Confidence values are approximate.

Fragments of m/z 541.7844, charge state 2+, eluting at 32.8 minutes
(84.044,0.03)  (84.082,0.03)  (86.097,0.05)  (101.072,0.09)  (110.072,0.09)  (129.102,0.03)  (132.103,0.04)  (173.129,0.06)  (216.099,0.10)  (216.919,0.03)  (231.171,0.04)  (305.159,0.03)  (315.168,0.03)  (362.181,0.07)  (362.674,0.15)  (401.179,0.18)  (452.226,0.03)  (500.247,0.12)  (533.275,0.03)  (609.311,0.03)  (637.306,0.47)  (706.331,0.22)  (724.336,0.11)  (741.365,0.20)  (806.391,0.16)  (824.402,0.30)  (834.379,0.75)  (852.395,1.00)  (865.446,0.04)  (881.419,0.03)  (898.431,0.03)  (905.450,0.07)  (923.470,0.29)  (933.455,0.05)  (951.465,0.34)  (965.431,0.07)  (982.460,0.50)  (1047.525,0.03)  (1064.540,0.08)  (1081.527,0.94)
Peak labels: 852.395 (b7), 834.379 (b7-H2O), 637.306 (b5), 951.465 (b8), 824.402 (a7), 923.470 (a8), 706.331 (b6-H2O), 401.179 (b3), 362.674 (b6++), 500.247 (b4), 724.336 (b6), 216.099 (int(SQ)), 110.072 (imm H), 101.072 (imm Q), 933.455 (b8-H2O), 86.097 (imm L/I), 231.171 (y2), 132.103 (y1), 609.311 (a5), 315.168 (int(SQV)), 533.275 (precursor-NH3++), 84.044 (imm E-H2O), 452.226 (int(VHSQ))
Rank 1: REDVHSQVI
Chance of being right: 0.99
Molecular formula: C45H75N15O16
Calculated monoisotopic mass: 1081.5516 Da
Backbone bonds with an ion: 6 of 8
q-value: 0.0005
Precursor neutral mass: 1081.554 Da
Order taken from the database: R1-D3

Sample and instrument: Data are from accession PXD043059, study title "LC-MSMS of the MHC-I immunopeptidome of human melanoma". The biological material was derived from Homo sapiens. Sample conditions: extract: MHC class I immunoprecipitated peptides. Digestion: none; peptides measured without protease treatment. The mass spectrometer used for acquisition was orbitrap.